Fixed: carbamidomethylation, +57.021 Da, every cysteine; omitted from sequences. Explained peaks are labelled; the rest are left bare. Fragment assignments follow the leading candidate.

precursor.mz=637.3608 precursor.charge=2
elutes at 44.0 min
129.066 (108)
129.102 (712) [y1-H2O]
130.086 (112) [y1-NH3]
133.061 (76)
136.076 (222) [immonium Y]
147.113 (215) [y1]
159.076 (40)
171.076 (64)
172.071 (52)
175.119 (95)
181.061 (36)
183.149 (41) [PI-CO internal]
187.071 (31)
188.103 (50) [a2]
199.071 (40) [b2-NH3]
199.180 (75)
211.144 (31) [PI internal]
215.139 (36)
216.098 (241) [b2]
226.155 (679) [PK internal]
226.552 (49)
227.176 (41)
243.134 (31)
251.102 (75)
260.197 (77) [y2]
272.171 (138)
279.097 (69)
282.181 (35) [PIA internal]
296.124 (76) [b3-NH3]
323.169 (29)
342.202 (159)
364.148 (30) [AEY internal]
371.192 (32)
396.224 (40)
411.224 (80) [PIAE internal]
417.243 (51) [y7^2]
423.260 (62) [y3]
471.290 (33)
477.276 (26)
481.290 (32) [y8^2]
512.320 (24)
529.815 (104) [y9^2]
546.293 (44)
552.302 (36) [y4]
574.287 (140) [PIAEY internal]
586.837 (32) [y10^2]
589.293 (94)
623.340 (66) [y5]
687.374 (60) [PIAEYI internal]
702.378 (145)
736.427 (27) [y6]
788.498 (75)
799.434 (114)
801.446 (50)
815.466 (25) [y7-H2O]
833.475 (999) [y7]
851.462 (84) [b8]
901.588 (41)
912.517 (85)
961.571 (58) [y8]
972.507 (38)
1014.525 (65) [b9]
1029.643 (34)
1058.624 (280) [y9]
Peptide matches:
- TNPKPIAEYIK (confidence 0.99)
Modified residues: none; Mass error: -0.6 ppm; Matched intensity: 70%; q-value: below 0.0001; From protein: 2-oxoacid:ferredoxin oxidoreductase, beta subunit (Ferpe_1200, H9UCP5); Residues: 269-279; Protein's organism: Fervidobacterium pennivorans; Neutral mass: 1272.707 Da; Order not fixed by the main ion series: none

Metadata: Source species: Fervidobacterium pennivorans DSM 9078. Experimental condition: strain: DSM 9078; genome: CP003260. Proteolysis: trypsin. Analysis was carried out on Orbitrap Exploris 480.